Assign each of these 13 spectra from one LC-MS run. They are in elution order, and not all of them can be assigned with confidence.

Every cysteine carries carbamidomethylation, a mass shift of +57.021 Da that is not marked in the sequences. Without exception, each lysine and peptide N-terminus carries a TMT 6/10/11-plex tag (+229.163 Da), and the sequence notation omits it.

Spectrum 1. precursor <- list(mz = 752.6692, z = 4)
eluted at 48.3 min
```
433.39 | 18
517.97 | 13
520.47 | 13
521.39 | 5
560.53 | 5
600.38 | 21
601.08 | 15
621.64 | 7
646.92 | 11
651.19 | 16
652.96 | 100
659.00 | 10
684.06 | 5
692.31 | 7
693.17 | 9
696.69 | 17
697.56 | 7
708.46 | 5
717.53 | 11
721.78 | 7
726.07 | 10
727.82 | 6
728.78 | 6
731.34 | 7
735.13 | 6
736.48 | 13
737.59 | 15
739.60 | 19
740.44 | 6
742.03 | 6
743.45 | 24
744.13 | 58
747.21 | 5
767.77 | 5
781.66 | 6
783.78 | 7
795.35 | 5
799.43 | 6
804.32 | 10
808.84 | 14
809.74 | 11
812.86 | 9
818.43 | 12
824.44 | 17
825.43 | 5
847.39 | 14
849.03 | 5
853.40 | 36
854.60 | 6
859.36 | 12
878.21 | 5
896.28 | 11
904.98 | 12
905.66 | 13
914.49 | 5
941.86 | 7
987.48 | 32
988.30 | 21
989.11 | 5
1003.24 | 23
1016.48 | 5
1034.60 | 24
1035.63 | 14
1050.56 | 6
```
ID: SPQVTTENITTNTKPQTSTSGK [99%]
Elemental formula: C119[13C]12H222N31[15N]3O45
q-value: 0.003
From protein: Proliferation marker protein Ki-67 (Mki67, E9PVX6)
Matched peaks:
y2+: 433.39
y3+: 520.47
y4+: 621.64
y5+: 708.46
y8+: 1034.60
y8++: 517.97
y9++: 696.69
y11++: 804.32
y13++: 904.98
b13++: 808.84
b14++: 987.48
y3+ iso1: 521.39
y8+ iso1: 1035.63

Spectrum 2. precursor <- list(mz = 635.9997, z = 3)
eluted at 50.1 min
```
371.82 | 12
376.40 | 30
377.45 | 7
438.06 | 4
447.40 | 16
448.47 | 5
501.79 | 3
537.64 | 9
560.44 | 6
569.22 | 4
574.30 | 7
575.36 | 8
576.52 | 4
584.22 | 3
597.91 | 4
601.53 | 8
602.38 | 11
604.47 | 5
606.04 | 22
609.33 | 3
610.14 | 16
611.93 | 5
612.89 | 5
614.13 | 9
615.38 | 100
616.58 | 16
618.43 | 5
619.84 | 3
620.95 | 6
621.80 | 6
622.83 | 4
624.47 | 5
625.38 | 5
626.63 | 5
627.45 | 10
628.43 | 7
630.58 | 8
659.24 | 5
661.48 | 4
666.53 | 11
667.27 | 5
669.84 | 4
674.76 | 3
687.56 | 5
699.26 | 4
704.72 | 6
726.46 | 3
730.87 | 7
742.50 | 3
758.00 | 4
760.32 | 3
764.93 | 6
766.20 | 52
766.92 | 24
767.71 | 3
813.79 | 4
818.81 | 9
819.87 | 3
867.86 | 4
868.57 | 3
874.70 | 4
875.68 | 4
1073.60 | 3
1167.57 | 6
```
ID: DVTEAEQAEEQAK [90%]
Elemental formula: C74[13C]8H134N18[15N]2O31
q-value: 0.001
From protein: Transducin beta-like protein 3 (Tbl3, Q8C4J7)
Matched peaks:
y1+: 376.40
y2+: 447.40
y3+: 575.36
b8+: 1073.60
b8++: 537.64
b10++: 666.53
b12++: 766.20
y1+ iso1: 377.45
y2+ iso1: 448.47
y3+ iso1: 576.52

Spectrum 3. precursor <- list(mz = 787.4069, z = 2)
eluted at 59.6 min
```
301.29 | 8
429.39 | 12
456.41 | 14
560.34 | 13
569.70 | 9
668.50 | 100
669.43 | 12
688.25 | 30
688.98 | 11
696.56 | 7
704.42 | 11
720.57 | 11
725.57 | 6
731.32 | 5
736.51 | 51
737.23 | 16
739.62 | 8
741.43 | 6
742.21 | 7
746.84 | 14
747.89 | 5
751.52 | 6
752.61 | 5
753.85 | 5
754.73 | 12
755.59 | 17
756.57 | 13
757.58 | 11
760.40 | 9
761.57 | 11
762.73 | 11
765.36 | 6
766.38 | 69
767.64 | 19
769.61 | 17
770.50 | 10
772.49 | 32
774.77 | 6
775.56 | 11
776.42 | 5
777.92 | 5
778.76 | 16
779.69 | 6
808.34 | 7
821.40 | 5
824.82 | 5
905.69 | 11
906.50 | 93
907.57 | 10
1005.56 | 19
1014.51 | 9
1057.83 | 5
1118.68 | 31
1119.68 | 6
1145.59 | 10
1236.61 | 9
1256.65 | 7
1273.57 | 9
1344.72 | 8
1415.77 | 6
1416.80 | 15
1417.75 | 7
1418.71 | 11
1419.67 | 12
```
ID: AQMCADVLPSPR [99%]
Elemental formula: C63[13C]4H113N18[15N]O20S2
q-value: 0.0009
From protein: DNA topoisomerase 2-alpha (Top2a, Q01320)
Matched peaks:
y4+: 456.41
y6+: 668.50
y9+: 1014.51
y10+: 1145.59
y11+: 1273.57
b1+: 301.29
b2+: 429.39
b3+: 560.34
b4+: 720.57
b6+: 906.50
b7+: 1005.56
b8+: 1118.68
y7-H2O+: 765.36
y11-NH3+: 1256.65
prec-H2O++: 778.76
y6+ iso1: 669.43
b6+ iso1: 907.57
b8+ iso1: 1119.68

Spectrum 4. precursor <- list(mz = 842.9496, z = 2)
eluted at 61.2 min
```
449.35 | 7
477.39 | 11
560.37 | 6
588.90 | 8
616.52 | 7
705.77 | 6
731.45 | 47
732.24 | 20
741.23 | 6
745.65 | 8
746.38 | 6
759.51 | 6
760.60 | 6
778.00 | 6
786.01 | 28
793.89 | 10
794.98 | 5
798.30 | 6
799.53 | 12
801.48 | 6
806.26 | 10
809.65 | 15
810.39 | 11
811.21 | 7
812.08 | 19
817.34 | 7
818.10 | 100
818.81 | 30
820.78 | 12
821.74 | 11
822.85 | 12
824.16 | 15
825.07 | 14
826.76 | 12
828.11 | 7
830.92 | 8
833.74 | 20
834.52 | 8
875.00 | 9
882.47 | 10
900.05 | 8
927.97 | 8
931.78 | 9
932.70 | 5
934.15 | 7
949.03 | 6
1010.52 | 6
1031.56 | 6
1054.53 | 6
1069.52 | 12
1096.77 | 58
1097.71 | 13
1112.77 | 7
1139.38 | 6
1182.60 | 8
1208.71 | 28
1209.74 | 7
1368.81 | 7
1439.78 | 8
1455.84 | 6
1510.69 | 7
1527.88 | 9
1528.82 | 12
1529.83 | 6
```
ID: SCPGPVLEIQEAR [90%]
Elemental formula: C69[13C]4H122N19[15N]O23S
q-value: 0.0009
From protein: Lymphocyte activation gene 3 protein (Lag3, Q61790)
Matched peaks:
y5+: 616.52
y6+: 745.65
y9+: 1054.53
y11+: 1208.71
y12+: 1368.81
b2+: 477.39
b8+: 1069.52
b9+: 1182.60
b11+: 1439.78
b12+: 1510.69
a2+: 449.35
a6+: 799.53
prec-H2O++: 833.74
y11+ iso1: 1209.74

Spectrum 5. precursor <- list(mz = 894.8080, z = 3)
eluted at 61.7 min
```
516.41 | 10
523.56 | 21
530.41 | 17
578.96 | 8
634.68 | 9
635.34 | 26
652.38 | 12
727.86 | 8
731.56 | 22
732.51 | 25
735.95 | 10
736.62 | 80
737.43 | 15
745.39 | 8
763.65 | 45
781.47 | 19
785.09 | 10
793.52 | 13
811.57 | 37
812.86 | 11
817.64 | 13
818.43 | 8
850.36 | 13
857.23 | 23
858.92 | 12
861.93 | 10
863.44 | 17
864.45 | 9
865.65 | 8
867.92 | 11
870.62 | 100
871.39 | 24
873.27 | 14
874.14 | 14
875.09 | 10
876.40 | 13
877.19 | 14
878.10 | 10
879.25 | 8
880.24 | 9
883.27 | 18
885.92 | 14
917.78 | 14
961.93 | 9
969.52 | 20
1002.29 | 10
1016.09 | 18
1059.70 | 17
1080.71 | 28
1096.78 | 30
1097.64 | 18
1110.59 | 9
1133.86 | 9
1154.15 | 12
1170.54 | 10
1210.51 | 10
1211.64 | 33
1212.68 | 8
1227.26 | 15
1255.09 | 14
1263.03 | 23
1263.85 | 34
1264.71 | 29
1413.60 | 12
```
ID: NTQKEPISDNQGMEEFK [99%]
Elemental formula: C107[13C]12H191N26[15N]3O38S
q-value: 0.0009
From protein: Proliferation marker protein Ki-67 (Mki67, E9PVX6)
Matched peaks:
y3+: 652.38
y4+: 781.47
y6+: 969.52
y7+: 1097.64
y8+: 1211.64
y11++: 763.65
b5+: 1059.70
b5++: 530.41
b6++: 578.96
b9++: 736.62
b10++: 793.52
b14++: 1016.09
b15++: 1080.71
b16++: 1154.15
y13++ or b12-H2O++: 877.19
y8+ iso1: 1212.68

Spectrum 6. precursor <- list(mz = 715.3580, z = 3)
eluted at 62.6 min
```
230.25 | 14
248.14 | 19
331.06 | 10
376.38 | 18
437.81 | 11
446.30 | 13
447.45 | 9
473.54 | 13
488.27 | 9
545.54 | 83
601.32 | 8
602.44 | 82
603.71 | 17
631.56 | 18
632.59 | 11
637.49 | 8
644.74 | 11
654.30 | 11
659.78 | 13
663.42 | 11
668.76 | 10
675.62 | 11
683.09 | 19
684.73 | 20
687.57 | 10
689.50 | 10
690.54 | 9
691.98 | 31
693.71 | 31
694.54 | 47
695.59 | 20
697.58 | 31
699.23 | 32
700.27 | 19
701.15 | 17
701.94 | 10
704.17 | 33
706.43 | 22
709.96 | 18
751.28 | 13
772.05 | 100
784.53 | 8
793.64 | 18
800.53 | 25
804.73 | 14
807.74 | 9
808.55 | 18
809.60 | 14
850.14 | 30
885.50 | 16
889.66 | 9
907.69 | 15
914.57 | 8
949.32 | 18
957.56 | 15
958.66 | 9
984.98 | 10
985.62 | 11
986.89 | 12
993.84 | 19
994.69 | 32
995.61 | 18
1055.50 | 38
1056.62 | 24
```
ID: TDEAFFDSERDPEK [90%]
Elemental formula: C88[13C]8H144N20[15N]2O33
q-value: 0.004
From protein: HEAT repeat-containing protein 1 (Heatr1, G3X9B1)
Matched peaks:
y1+: 376.38
y3+: 602.44
y7++: 545.54
y12++: 850.14
y13++: 907.69
b2+: 446.30
b5+: 793.64
b7+: 1055.50
b11++: 772.05
b7+ iso1: 1056.62

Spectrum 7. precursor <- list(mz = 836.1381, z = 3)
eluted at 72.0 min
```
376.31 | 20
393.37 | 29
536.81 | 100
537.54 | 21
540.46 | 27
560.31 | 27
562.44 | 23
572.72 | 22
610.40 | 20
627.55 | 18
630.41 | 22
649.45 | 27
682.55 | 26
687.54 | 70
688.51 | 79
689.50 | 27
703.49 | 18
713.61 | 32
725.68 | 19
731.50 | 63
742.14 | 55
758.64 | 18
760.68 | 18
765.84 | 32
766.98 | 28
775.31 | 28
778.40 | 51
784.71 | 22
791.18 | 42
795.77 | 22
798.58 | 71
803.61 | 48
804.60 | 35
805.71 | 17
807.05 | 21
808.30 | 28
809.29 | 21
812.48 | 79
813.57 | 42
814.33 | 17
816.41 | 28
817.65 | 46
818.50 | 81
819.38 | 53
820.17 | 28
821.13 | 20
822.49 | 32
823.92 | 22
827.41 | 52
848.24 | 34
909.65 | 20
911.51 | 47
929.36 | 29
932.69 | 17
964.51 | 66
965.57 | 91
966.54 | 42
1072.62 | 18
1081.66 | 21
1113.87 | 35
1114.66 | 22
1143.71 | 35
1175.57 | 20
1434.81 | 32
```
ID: KLPCDAPGQGLVYSGEK [99%]
Elemental formula: C103[13C]12H187N24[15N]3O32S
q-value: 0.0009
From protein: Nuclear receptor coactivator 3 (Ncoa3, O09000)
Matched peaks:
y1+: 376.31
y3+: 562.44
y4+: 649.45
y5+: 812.48
y6+: 911.51
y8+: 1081.66
y12+: 1434.81
y13++: 775.31
b5+: 1072.62
b5++: 536.81
b6+: 1143.71
b6++: 572.72
b9++: 713.61
b10++: 742.14
b11++: 798.58
b12++: 848.24
y11++ or b2-H2O+: 682.55
y5+ iso1: 813.57

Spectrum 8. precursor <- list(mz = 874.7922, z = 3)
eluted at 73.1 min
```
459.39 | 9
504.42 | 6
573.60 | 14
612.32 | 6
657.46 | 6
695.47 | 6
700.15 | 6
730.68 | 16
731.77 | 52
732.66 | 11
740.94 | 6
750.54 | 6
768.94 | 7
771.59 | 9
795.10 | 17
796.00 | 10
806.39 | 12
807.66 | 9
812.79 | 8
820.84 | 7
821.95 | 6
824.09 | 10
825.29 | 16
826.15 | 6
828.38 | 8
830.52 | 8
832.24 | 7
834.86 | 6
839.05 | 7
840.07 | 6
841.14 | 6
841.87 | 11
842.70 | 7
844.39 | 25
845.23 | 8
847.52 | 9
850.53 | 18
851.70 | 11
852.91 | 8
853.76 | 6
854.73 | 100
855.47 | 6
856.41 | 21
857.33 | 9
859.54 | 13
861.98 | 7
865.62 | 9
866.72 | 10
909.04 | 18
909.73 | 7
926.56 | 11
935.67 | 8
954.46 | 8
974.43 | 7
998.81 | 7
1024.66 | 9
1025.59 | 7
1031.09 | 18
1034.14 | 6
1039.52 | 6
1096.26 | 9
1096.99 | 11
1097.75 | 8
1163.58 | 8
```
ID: KSQDVESVQEVEGPYWQR [90%]
Elemental formula: C110[13C]8H182N28[15N]2O37
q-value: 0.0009
From protein: HEAT repeat-containing protein 1 (Heatr1, G3X9B1)
Matched peaks:
y6+: 806.39
y9+: 1163.58
b4++: 459.39
b12++: 909.04
b6++ or y9-H2O++: 573.60
b10++ or y13-H2O++: 795.10
b11++ or y14-H2O++: 844.39

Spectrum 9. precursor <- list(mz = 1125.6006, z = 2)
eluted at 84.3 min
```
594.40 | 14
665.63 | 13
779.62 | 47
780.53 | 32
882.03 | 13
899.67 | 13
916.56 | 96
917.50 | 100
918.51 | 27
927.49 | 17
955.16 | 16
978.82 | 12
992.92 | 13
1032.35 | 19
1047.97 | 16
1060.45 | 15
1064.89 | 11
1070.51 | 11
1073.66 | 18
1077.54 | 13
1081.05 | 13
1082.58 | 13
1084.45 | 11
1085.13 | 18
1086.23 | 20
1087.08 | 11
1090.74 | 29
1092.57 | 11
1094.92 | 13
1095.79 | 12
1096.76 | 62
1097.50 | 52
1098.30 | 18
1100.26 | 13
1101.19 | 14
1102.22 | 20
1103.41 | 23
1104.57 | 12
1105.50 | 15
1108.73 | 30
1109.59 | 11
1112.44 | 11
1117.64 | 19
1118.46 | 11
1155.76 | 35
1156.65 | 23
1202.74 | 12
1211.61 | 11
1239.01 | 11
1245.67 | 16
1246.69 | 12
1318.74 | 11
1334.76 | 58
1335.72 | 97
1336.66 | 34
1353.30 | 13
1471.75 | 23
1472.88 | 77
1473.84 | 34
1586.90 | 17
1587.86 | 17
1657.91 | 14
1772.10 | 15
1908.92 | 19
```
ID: IHNANPELTDGQIQAMLR [90%]
Elemental formula: C93[13C]4H161N28[15N]O30S
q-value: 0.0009
From protein: Acetyl-CoA carboxylase 1 (Acaca, Q5SWU9)
Matched peaks:
y8+: 916.56
y11+: 1245.67
y13+: 1471.75
b3+: 594.40
b4+: 665.63
b5+: 779.62
b10+: 1334.76
b9-NH3+: 1202.74
a8+: 1090.74
y11+ iso1: 1246.69

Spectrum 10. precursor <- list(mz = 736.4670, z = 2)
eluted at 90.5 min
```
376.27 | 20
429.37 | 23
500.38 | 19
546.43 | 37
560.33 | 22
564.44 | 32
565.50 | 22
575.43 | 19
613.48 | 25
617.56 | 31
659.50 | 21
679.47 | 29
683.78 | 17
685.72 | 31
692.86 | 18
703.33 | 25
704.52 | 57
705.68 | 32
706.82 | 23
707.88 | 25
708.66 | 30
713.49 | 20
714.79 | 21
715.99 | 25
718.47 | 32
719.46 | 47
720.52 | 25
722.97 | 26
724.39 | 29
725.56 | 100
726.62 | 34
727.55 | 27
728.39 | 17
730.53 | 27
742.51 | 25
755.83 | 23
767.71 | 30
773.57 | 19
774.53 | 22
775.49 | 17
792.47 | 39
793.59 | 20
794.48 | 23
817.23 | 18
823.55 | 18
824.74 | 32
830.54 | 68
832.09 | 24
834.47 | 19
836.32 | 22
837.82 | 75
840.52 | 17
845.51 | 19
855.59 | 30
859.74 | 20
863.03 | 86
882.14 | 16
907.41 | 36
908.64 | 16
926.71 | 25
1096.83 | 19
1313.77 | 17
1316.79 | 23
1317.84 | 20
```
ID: AQALELAGLK [99%]
Elemental formula: C61[13C]8H120N14[15N]2O18
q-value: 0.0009
From protein: Proliferation marker protein Ki-67 (Mki67, E9PVX6)
Matched peaks:
y1+: 376.27
y3+: 546.43
y4+: 617.56
y5+: 730.53
y6+: 859.74
b2+: 429.37
b3+: 500.38
b4+: 613.48
b5+: 742.51
b6+: 855.59
b7+: 926.71
b9+: 1096.83
y5-NH3+: 713.49
b5-H2O+: 724.39

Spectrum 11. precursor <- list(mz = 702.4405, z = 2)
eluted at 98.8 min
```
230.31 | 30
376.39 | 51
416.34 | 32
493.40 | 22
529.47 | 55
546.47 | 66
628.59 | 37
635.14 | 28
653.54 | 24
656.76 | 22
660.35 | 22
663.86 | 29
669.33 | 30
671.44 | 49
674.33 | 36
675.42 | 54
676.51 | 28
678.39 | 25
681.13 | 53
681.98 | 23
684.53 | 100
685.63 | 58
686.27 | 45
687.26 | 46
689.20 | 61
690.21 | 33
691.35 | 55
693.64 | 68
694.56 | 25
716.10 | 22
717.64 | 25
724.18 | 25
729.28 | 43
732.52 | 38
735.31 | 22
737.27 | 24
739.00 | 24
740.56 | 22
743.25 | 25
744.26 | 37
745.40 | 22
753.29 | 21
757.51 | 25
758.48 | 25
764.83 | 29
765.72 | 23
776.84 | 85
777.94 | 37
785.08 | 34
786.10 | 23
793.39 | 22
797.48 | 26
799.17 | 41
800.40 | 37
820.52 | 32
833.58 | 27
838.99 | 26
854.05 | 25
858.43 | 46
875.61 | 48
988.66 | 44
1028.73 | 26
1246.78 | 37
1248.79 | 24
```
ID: VELWTGIK [45%]
Matched peaks:
y1+: 376.39
y3+: 546.47
y5+: 833.58
b4+: 757.51
b5+: 858.43
b7+: 1028.73
prec-H2O++: 693.64

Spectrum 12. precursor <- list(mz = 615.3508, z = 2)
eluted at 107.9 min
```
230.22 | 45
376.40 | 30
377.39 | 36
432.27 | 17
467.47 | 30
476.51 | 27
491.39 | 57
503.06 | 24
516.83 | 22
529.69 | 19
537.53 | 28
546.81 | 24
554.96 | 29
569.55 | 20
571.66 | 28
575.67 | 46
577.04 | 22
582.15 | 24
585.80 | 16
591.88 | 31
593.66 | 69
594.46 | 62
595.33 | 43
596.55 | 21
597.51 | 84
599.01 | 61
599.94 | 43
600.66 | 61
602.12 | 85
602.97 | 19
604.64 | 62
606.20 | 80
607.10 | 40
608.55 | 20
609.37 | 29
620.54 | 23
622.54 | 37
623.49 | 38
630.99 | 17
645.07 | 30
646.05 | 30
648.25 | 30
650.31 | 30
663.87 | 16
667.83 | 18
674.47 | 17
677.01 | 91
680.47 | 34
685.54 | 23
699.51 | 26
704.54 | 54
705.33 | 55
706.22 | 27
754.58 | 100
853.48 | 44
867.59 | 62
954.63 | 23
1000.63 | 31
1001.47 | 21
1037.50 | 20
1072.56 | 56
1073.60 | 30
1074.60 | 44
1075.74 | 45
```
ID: FVFMLSTR [98%]
Elemental formula: C55[13C]4H93N12[15N]O13S
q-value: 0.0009
From protein: SWI/SNF-related matrix-associated actin-dependent regulator of chromatin subfamily A member 5 (Smarca5, Q91ZW3)
Matched peaks:
y6+: 754.58
y7+: 853.48
b1+: 377.39
b3+: 623.49
b5+: 867.59
b6+: 954.63
b2+ or y4+: 476.51
prec-H2O++: 606.20

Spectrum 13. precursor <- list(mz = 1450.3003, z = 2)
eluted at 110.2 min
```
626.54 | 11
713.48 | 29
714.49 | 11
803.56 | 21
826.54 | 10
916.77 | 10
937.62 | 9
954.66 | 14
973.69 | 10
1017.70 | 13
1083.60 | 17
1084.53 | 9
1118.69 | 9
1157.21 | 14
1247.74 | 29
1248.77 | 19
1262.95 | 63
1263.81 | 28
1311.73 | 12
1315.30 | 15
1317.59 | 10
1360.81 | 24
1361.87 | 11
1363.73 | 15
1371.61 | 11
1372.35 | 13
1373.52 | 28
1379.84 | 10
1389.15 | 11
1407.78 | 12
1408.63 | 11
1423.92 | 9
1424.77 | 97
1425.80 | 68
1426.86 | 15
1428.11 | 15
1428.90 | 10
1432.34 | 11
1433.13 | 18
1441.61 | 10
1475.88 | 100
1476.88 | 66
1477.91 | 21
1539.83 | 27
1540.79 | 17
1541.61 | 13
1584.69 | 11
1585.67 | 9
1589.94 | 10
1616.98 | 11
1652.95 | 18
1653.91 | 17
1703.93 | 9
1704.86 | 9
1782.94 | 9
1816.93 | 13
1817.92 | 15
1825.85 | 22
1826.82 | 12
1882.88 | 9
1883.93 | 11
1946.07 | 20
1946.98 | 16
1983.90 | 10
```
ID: SKELTTEIDNNIEQISSYK [99%]
Elemental formula: C118[13C]12H214N27[15N]3O43
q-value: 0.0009
From protein: Keratin, type I cytoskeletal 10 (KRT10, P13645)
Matched peaks:
y3+: 626.54
y4+: 713.48
y5+: 826.54
y6+: 954.66
y7+: 1083.60
y10+: 1424.77
y11+: 1539.83
y12+: 1652.95
y14+: 1882.88
y15+: 1983.90
b3+: 803.56
b5+: 1017.70
b6+: 1118.69
b7+: 1247.74
b8+: 1360.81
b9+: 1475.88
b10+: 1589.94
b11+: 1703.93
b12+: 1816.93
b13+: 1946.07
b13++: 973.69
b18++: 1262.95
y6-NH3+: 937.62
y10-NH3+: 1407.78
prec-H2O++: 1441.61
y4+ iso1: 714.49
y7+ iso1: 1084.53
b7+ iso1: 1248.77
b8+ iso1: 1361.87
y10-NH3+ iso1: 1408.63
y10+ iso1: 1425.80
b9+ iso1: 1476.88
y11+ iso1: 1540.79
y12+ iso1: 1653.91
b11+ iso1: 1704.86
b12+ iso1: 1817.92
y14+ iso1: 1883.93
b13+ iso1: 1946.98

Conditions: Material from Mus musculus was analysed. The sample: strain: CL4 TCR transgenic BALB/c; material: CD8+ cytotoxic T cells; medium: IL-2 medium; extract: streptavidin pull-down of APEX2 biotinylated proteins. The enzyme used for digestion was trypsin. The peptide ions were fragmented by CID; the mass spectrometer was Orbitrap Fusion. Fragment masses are of low resolution, good to about 0.5 m/z.